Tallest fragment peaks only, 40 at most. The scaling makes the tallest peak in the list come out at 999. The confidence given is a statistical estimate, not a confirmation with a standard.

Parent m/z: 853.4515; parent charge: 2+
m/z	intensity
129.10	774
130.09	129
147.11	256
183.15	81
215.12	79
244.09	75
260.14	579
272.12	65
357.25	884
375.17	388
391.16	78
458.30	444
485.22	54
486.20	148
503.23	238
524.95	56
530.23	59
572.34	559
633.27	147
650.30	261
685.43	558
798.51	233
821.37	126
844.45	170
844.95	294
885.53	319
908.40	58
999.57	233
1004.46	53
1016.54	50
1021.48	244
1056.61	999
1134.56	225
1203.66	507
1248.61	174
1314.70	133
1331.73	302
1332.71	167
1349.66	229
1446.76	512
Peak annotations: 147.11 y1 +K, 357.25 y3 +PL, 458.30 y4 +T, 572.34 y5 +N, 685.43 y6 +I, 798.51 y7 +I, 885.53 y8 +S, 1056.61 y10 +GN, 1203.66 y11 +F, 1331.73 y12 +Q, 1446.76 y13 +D, 260.14 b2 +MK, 375.17 b3 +D, 503.23 b4 +Q, 650.30 b5 +F, 821.37 b7 +GN, 908.40 b8 +S, 1021.48 b9 +I, 1134.56 b10 +I, 1248.61 b11 +N, 1349.66 b12 +T, 129.10 y1-H2O, 130.09 y1-NH3, 1314.70 y12-NH3, 485.22 b4-H2O, 486.20 b4-NH3, 633.27 b5-NH3, 844.45 precursor-H2O²⁺, 844.95 precursor-NH3²⁺, 244.09 internal DQ
What it could be: {"MKDQFGNSIINTPLK": "99%"}
Mods: none
Calculated mass: 1704.8869 Da
Matched intensity: 92%
From protein: Sentrin-specific protease 6 (SENP6, Q9GZR1)
Location: 405-419
Measured neutral mass: 1704.888 Da
Residues the ladder does not order: M1-K2, G6-N7, P13-L14

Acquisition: The specimen is from Homo sapiens. Digestion enzyme: trypsin. These are HCD spectra.